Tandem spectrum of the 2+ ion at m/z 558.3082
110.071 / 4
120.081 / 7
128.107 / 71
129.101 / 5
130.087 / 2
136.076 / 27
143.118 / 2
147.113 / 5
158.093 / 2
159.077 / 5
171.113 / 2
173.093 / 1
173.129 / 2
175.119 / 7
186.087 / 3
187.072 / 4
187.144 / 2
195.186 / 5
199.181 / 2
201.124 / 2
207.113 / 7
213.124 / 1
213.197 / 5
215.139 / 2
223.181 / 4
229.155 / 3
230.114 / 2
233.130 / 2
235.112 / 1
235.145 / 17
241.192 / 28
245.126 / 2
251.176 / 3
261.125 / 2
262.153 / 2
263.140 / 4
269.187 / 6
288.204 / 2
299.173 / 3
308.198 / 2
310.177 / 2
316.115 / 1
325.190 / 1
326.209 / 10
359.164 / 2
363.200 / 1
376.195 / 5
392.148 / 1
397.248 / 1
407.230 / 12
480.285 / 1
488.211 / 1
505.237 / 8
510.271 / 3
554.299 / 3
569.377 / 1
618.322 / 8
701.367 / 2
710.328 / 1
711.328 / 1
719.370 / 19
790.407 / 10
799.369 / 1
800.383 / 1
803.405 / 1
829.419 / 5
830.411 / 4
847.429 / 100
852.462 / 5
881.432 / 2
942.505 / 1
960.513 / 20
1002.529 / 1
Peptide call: (+42.01)-ILGATIENSR (confidence 75%)
Matched peaks: a1+ at 128.107 | int. LG-CO at 143.118 | y1-NH3+ at 158.093 | int. LG at 171.113 | int. AT at 173.093 | y1+ at 175.119 | int. TI-CO at 187.144 | int. TI at 215.139 | int. GAT at 230.114 | a2+ at 241.192 | y2-NH3+ at 245.126 | b2-H2O+ at 251.176 | y2+ at 262.153 | b2+ at 269.187 | b3-H2O+ at 308.198 | b3+ at 326.209 | y3-NH3+ at 359.164 | y3+ at 376.195 | b4+ at 397.248 | b5-H2O+ at 480.285 | y4-NH3+ at 488.211 | y4+ at 505.237 | y5+ at 618.322 | y6+ at 719.370 | y7+ at 790.407 | y8-H2O+ at 829.419 | y8+ at 847.429 | y9-H2O+ at 942.505 | y9+ at 960.513

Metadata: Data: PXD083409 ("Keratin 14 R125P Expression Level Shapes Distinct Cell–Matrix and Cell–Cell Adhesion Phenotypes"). The sample material stems from Homo sapiens. Experimental condition: material: integrin adhesion complexes from keratinocytes; time: 72 h culture; extract: DTBP-crosslinked integrin adhesion complex isolation, in-gel trypsin digestion. The proteins underwent trypsin digestion. Data were collected on Q Exactive HF.